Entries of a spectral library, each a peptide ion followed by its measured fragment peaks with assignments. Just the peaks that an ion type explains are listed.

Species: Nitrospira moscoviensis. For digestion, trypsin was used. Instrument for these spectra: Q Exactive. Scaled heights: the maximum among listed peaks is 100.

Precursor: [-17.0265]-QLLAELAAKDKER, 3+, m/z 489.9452
(930.523 15) [y(8)]
(817.454 41) [y(7)]
(746.410 28) [y(6)]
(675.387 30) [y(5)]
(565.811 51) [y(10) 2+]
(547.287 31) [y(4)]
(465.772 33) [y(8) 2+]
(432.257 25) [y(3)]
(409.231 33) [y(7) 2+]
(373.713 17) [y(6) 2+]
(338.205 22) [b(3)]
(314.173 31) [int(LAE)]
(197.129 58) [a(2)]
(175.119 100) [y(1)]
(158.093 17) [y(1)-NH3]
(102.056 27) [imm(E)]
Reliability: secure

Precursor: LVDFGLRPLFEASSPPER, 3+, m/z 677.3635
(1229.622 22) [y(11)]
(909.463 54) [y(16) 2+]
(872.417 8) [y(8)]
(852.453 38) [y(15) 2+ isotope]
(851.952 30) [y(15) 2+]
(801.463 10) [b(7)]
(778.914 16) [y(14) 2+ isotope]
(778.417 12) [y(14) 2+]
(743.364 23) [y(7)]
(672.329 17) [y(6)]
(585.301 15) [y(5)]
(498.270 29) [y(4)]
(481.241 13) [y(4)-NH3]
(328.188 15) [b(3)]
(320.125 8) [int(DFG)]
(213.160 27) [b(2)]
(185.165 100) [a(2)]
(175.119 65) [y(1)]
(158.092 9) [y(1)-NH3]
Reliability: secure

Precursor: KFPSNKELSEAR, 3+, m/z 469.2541
(1033.529 25) [y(9)]
(946.494 12) [y(8)]
(832.453 23) [y(7)]
(704.359 81) [y(6)]
(686.342 15) [y(6)-H2O]
(639.330 8) [y(11) 2+]
(575.316 100) [y(5)]
(565.795 44) [y(10) 2+]
(556.786 10) [y(10)-H2O 2+]
(556.273 12) [int(PSNKE)]
(462.232 66) [y(4)]
(427.234 16) [int(PSNK)]
(375.199 11) [y(3)]
(299.135 17) [int(PSN)]
(281.124 13) [int(PSN-H2O)]
(276.172 22) [b(2)]
(259.143 13) [b(2)-NH3]
(258.161 20) [b(2)-H2O]
(246.157 99) [y(2)]
(175.119 59) [y(1)]
(158.093 9) [y(1)-NH3]
(120.081 66) [imm(F)]
(102.056 14) [imm(E)]
(101.108 13) [a(1)]
Reliability: secure

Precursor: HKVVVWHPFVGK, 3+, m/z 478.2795
(547.326 16) [y(5)]
(450.270 5) [y(4)]
(365.228 4) [b(3)]
(344.197 5) [int(PFV)]
(303.205 10) [y(3)]
(266.161 7) [b(2)]
(204.135 11) [y(2)]
(186.123 7) [y(2)-H2O]
(159.092 13) [imm(W)]
(147.113 16) [y(1)]
(130.087 16) [y(1)-NH3]
(129.103 72) [y(1)-H2O]
(120.081 19) [imm(F)]
(110.072 100) [imm(H)]
Reliability: secure

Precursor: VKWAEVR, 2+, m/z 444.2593
(788.446 3) [y(6)]
(660.348 100) [y(5)]
(643.323 4) [y(5)-NH3]
(474.268 31) [y(4)]
(414.255 4) [b(3)]
(403.230 4) [y(3)]
(394.724 7) [y(6) 2+]
(387.166 6) [int(WAE)]
(322.163 3) [y(5)-NH3 2+]
(274.188 47) [y(2)]
(257.163 4) [y(2)-NH3]
(228.171 13) [b(2)]
(211.145 5) [b(2)-NH3]
(175.119 24) [y(1)]
(159.092 9) [imm(W)]
(158.093 6) [y(1)-NH3]
(101.108 3) [imm(K)]
(84.082 43) [imm(K-NH3)]
(72.082 42) [imm(V)]
Reliability: secure